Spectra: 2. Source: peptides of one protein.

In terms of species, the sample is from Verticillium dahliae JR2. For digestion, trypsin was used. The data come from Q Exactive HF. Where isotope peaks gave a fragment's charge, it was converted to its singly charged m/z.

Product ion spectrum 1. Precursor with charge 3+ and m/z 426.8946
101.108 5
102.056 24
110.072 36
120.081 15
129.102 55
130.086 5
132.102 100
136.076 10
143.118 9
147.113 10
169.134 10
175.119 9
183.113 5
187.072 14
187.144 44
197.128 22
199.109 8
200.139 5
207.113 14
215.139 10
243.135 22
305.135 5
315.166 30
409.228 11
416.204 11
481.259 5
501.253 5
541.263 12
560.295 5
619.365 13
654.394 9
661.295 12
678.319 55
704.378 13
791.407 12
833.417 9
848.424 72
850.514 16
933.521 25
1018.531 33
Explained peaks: y1 +L (132.102), b2 +KA (200.139), b3 +D (315.166), b5 +PE (541.263), b6 +H (678.319), b7 +L (791.407), b8 +G (848.424), b9^2 +L (481.259), b10 +G (1018.531), y2-H2O (243.135), b2-NH3 (183.113), b6-NH3 (661.295), b8-NH3^2 (416.204), b10-NH3^2 (501.253), a1 (101.108), int. AD (187.072), E immonium (102.056), H immonium (110.072)
Peptide call: KADPEHLGLGEL [very strong]

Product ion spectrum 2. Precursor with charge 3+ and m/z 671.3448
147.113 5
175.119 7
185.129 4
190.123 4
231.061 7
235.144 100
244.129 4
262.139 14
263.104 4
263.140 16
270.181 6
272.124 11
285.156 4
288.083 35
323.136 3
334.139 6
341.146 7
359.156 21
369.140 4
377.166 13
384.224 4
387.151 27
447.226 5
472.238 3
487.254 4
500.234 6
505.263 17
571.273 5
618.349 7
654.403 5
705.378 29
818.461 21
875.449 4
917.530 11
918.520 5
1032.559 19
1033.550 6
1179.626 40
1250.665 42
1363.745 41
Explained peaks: y1 +K (147.113), y2 +D (262.139), y3 +D (377.166), y4 +K (505.263), y5 +I (618.349), y6 +S (705.378), y7 +L (818.461), y8 +V (917.530), y9 +D (1032.559), y10 +F (1179.626), y11 +A (1250.665), y12 +L (1363.745), y16^2 (875.449), b2 +YV (263.140), y2-H2O (244.129), y3-H2O (359.156), y4-H2O (487.254), a2 (235.144), int. LA (185.129), int. DD (231.061), int. FD (263.104), int. GVL (270.181), int. DGV (272.124), int. DDG (288.083), int. AFD (334.139), int. VDDG (387.151), int. LAFD (447.226), int. IKDD (472.238)
Peptide call: YVDDGVLAFDVLSIKDDK [very strong]

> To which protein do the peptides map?
Pyruvate kinase (BJF96_g1219, A0A2J8CF38).

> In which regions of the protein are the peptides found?
YVDDGVLAFDVLSIKDDK (157-174), KADPEHLGLGEL (516-527).

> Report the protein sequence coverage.
Residue count: 30 covered of 527 total (6%).